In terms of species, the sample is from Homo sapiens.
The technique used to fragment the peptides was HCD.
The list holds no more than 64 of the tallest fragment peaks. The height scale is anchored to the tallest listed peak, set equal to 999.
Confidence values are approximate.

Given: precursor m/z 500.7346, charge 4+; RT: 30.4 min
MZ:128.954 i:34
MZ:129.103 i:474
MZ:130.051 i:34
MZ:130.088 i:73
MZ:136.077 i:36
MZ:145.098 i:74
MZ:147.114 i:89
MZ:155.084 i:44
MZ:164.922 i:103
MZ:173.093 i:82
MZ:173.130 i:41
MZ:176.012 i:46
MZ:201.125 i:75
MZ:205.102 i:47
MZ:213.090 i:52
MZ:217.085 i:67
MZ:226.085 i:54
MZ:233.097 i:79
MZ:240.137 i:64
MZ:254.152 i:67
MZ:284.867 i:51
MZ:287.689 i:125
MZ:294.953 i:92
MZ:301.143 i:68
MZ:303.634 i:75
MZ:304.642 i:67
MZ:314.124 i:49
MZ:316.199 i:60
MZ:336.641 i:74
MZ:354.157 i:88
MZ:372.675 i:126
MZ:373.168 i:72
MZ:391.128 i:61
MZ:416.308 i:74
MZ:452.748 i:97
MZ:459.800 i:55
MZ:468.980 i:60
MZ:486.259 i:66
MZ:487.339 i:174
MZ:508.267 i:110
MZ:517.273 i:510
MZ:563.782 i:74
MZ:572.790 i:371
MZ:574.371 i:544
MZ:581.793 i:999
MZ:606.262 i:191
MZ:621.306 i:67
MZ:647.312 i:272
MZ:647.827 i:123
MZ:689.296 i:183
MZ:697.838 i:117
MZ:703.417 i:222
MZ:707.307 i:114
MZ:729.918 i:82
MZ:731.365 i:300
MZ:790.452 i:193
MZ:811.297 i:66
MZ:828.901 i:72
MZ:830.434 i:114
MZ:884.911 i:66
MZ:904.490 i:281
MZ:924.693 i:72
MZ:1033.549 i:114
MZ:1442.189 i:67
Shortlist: {"SKM[Oxidation]QDTMEENSESALRK": "99%"}
Theoretical neutral mass: 1998.8987 Da
Error: +5.3 ppm
Cleavages seen: 10 of 16
Source protein: Tyrosine-protein phosphatase non-receptor type 2 (PTPN2, P17706)
Position in protein: 335-351
Organism: Homo sapiens
Stretches of unproven order: S1-D5, A14-R16
Fragment matches:
ion	m/z
y1	147.11
y4	487.34
y5	574.37
y5(2+)	287.69
y6	703.42
y7	790.45
y8	904.49
y8(2+)	452.75
y9(2+)	517.27
y10(2+)	581.79
y11(2+)	647.31
y12(2+)	697.84
b5	606.26
b5(2+)	303.63
b6	707.31
b6(2+)	354.16
y1-H2O	129.10
y1-NH3	130.09
y9-H2O(2+)	508.27
y10-H2O(2+)	572.79
b6-H2O	689.30
internal TM-CO	205.10
internal DT	217.09
internal TM	233.10
internal M[Oxidation]QD	391.13